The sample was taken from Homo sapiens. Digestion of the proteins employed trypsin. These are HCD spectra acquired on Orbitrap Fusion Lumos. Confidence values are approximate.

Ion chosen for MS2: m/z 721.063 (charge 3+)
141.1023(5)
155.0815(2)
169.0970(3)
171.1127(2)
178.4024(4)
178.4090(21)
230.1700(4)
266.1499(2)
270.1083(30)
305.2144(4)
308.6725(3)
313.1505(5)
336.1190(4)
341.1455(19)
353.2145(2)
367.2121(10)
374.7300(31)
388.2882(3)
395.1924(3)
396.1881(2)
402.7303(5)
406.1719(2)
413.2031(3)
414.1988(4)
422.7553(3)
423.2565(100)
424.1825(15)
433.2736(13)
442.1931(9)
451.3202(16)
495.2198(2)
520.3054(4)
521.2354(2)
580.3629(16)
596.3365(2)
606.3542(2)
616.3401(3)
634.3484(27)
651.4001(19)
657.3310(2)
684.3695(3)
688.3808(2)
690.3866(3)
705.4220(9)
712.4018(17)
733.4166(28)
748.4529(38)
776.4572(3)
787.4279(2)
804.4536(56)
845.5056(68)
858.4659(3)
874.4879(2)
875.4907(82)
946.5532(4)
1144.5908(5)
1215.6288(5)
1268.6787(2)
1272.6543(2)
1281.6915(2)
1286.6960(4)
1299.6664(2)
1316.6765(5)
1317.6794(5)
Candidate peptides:
* (+304.21)-QSNVAAPGDATPPAEK(+304.21) | confident
PTMs: a TMTpro tag on the N-terminus and a TMTpro tag on K16
Backbone bonds with an ion: 13 of 15
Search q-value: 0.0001
Protein match: Serine/threonine-protein phosphatase 1 regulatory subunit 10 (PPP1R10, Q96QC0)
Position in protein: 246-261
Species: Homo sapiens
Neutral mass: 2160.167 Da
Stretches of unproven order: P7-D9
Fragment ions:
141.10 internal AP-CO
155.08 internal PG
169.10 internal AP
171.11 internal VA
266.15 internal PPA
270.11 internal PGD
305.21 intact tag
341.15 internal APGD
374.73 y4^2+
395.19 internal PPAE
423.26 y5^2+
433.27 b1
442.19 internal PGDAT
451.32 y1
520.31 b2
580.36 y2
606.35 a3
616.34 b3-H2O
634.35 b3
651.40 y3
705.42 a4
733.42 b4
748.45 y4
776.46 a5
787.43 b5-NH3
804.45 b5
845.51 y5
858.47 b6-NH3
875.49 b6
946.55 y6
1144.59 b9
1215.63 b10
1268.68 y10-H2O
1286.70 y10
1316.68 b11
1317.68 b11 isotope